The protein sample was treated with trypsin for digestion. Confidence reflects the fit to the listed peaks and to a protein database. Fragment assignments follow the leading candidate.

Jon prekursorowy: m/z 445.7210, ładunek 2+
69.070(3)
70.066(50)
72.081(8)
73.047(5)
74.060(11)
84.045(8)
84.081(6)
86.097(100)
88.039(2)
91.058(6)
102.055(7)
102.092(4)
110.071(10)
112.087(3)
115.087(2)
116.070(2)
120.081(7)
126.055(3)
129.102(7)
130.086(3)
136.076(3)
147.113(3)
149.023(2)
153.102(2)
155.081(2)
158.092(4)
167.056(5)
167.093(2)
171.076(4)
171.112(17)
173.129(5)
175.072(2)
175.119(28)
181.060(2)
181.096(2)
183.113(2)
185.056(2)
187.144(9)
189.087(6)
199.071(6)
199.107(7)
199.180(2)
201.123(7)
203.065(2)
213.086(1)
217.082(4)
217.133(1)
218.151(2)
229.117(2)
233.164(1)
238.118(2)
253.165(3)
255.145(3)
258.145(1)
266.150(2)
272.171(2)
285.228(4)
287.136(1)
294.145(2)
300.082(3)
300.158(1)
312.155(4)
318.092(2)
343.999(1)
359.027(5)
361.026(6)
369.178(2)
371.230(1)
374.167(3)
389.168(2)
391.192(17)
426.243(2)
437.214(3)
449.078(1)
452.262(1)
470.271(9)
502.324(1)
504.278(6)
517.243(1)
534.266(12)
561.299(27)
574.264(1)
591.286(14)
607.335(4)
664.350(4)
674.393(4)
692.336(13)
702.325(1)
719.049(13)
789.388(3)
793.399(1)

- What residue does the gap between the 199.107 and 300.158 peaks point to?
  The observed gap, 101.051, agrees with the residue mass of threonine (T), 101.048.

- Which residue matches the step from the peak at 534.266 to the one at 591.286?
  A gap of 57.020 fits glycine (G), residue mass 57.021.

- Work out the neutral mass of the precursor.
  The value is 889.427 Da, the product of (m/z − 1.00728) and 2.

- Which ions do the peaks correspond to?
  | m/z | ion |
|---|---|
| 175.119 | y1 |
| 437.214 | y3 |
| 534.266 | y4 |
| 591.286 | y5 |
| 692.336 | y6 |
| 789.388 | y7 |
| 199.107 | b2 |
| 300.158 | b3 |
| 158.092 | y1-NH3 |
| 517.243 | y4-NH3 |
| 574.264 | y5-NH3 |
| 181.096 | b2-H2O |
| 74.060 | a1 |
| 171.112 | a2 |
| 70.066 | imm(P) |
| 88.039 | imm(D) |
| 112.087 | imm(R-NH3) |
| 120.081 | imm(F) |

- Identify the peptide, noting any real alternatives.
  TPTGPFDR
Confidence: 99%